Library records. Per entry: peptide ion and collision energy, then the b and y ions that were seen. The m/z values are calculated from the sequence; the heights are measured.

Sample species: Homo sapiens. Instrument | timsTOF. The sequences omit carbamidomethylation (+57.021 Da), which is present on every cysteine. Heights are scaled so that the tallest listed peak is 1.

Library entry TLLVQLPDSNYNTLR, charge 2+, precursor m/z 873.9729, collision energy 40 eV
1532.807  0.065 [y13]
1419.723  0.068 [y12]
1320.654  0.265 [y11]
1192.596  0.103 [y10]
1079.512  0.957 [y9]
982.459  0.142 [y8]
967.546  0.086 [b9]
867.432  0.112 [y7]
780.400  0.099 [y6]
765.487  0.108 [b7]
668.434  1.000 [b6]
666.357  0.045 [y5]
555.350  0.270 [b5]
503.294  0.124 [y4]
427.292  0.119 [b4]
389.251  0.085 [y3]
328.223  0.447 [b3]
215.139  0.184 [b2]

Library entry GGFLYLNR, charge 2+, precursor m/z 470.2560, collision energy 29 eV
825.462  0.061 [y6]
678.393  0.255 [y5]
651.350  0.079 [b6]
565.309  1.000 [y4]
538.266  0.044 [b5]
402.246  0.117 [y3]
375.203  0.036 [b4]
289.162  0.116 [y2]
262.119  0.128 [b3]

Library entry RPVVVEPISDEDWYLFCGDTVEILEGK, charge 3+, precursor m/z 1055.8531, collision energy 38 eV
1480.735  0.421 [y13]
1367.651  0.491 [y12]
1336.674  0.474 [b12]
1308.097  0.456 [y22²⁺]
1220.583  0.386 [y11]
1190.052  1.000 [b20²⁺]
1060.552  0.281 [y10]
973.488  0.640 [b16²⁺]
899.954  0.833 [b15²⁺]
888.504  0.368 [y8]
843.412  0.219 [b14²⁺]
777.462  0.377 [b7]
688.388  0.351 [y6]
680.409  0.491 [b6]
559.345  0.307 [y5]
446.261  0.667 [y4]
333.177  0.675 [y3]

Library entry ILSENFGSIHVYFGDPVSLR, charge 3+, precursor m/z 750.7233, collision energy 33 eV
1289.664  0.365 [y11]
1152.605  0.314 [y10]
1069.039  0.551 [y19²⁺]
1012.497  0.442 [y18²⁺]
968.981  0.429 [y17²⁺]
961.499  0.372 [b9]
904.460  0.891 [y16²⁺]
888.933  0.846 [b16²⁺]
773.904  1.000 [y14²⁺]
745.394  0.763 [y13²⁺]
743.405  0.673 [y7]
704.361  0.551 [b6]
701.878  0.603 [y12²⁺]
686.383  0.269 [y6]
645.336  0.673 [y11²⁺]
599.317  0.763 [b11²⁺]
571.356  0.353 [y5]
557.293  0.417 [b5]
549.783  0.724 [b10²⁺]
474.303  0.263 [y4]
314.207  0.372 [b3]

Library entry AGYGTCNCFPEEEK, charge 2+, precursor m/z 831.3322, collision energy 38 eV
1515.552  0.249 [b13]
1386.509  0.167 [b12]
1370.535  0.196 [y11]
1313.514  0.230 [y10]
1257.466  0.191 [b11]
1212.466  0.282 [y9]
1128.424  0.201 [b10]
1052.435  0.273 [y8]
1031.371  0.340 [b9]
938.392  0.612 [y7]
884.303  0.402 [b8]
778.362  0.335 [y6]
724.272  0.354 [b7]
631.293  1.000 [y5]
610.229  0.397 [b6]
534.241  0.187 [y4]
450.198  0.373 [b5]
405.198  0.574 [y3]
349.151  0.411 [b4]
292.129  0.579 [b3]